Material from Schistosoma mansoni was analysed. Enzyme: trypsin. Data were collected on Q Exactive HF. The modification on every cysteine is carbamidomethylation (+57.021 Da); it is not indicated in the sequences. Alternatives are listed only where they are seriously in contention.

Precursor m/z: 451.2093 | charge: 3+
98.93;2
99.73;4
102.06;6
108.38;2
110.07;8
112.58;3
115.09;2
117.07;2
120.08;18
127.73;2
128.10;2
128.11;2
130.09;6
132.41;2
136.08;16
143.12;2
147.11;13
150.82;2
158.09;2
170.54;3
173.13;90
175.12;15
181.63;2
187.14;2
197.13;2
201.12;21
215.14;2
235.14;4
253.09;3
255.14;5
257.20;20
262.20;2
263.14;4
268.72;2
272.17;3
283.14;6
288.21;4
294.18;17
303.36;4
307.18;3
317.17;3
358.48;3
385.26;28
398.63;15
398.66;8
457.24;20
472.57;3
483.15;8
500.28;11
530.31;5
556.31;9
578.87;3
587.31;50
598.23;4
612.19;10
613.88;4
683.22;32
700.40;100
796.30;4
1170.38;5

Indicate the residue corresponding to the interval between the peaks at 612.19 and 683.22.
Between the peaks lies a gap of 71.03, matching alanine (A), for which the residue mass is 71.04.

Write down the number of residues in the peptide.
Peptide length = 11 residues.

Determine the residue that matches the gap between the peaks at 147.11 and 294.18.
The observed gap, 147.07, agrees with the residue mass of phenylalanine (F), 147.07.

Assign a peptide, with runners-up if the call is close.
{"N[Deamidated]DHDEALVYFK": 0.95}

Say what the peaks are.
147.11 -> y1; 294.18 -> y2; 457.24 -> y3; 556.31 -> y4; 483.15 -> b4; 612.19 -> b5; 683.22 -> b6; 796.30 -> b7; 398.66 -> b7++; 130.09 -> y1-NH3; 102.06 -> immonium E; 110.07 -> immonium H; 120.08 -> immonium F; 136.08 -> immonium Y

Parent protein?
peptidylprolyl isomerase (G4VD59), residues 355 to 365; it is shared, with other genes numbering 2.

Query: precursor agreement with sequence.
The deviation from the calculated m/z of 451.2103 is -2.3 ppm.

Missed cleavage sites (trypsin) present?
None present.

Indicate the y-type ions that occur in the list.
y1, y2, y3 and y4.